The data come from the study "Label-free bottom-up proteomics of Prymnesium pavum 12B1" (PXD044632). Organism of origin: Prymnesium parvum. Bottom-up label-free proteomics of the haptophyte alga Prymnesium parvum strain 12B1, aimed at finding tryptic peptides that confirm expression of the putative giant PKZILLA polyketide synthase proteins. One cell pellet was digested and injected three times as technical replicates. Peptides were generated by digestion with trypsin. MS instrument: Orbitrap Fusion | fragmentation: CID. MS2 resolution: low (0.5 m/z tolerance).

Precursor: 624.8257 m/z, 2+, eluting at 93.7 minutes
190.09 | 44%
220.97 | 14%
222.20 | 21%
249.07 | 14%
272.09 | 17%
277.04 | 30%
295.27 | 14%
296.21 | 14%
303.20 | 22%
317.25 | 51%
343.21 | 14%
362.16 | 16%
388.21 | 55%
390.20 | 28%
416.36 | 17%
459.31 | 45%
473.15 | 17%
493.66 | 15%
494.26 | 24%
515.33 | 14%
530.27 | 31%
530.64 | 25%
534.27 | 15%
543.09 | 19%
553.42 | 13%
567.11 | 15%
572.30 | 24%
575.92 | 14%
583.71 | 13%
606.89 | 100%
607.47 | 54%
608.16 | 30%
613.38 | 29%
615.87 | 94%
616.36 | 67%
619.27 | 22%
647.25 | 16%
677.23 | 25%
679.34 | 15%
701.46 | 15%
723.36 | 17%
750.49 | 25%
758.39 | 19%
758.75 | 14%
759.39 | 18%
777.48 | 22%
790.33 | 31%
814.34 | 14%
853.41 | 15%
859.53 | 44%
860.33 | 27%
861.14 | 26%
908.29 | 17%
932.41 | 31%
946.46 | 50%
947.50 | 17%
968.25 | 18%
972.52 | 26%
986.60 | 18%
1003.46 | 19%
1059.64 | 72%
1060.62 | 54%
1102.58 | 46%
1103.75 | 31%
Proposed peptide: (ac)-M(ox)LSTDAIAAAVK
Conf.: 0.99
Elemental formula: C53H93N13O19S
Theoretical neutral mass: 1247.6431 Da
Error: -5.0 ppm
Bonds covered: 10 of 11
Protein: methionine synthase (AB1Y20_000608, A0AB34K906)
Position in protein: 1-12
Assigned peaks:
b1: 190.09
b2: 303.20
y3: 317.25
a3: 362.16
y4: 388.21
b3: 390.20
y5: 459.31
b4-H2O: 473.15
y11(2+): 530.27
y6: 572.30
prec-H2O(2+): 615.87
b6: 677.23
y8: 758.39
b7: 790.33
y9: 859.53
b9: 932.41
y10: 946.46
y10 M+1: 947.50
b10: 1003.46
y11: 1059.64
y11 M+1: 1060.62
b11: 1102.58
b11 M+1: 1103.75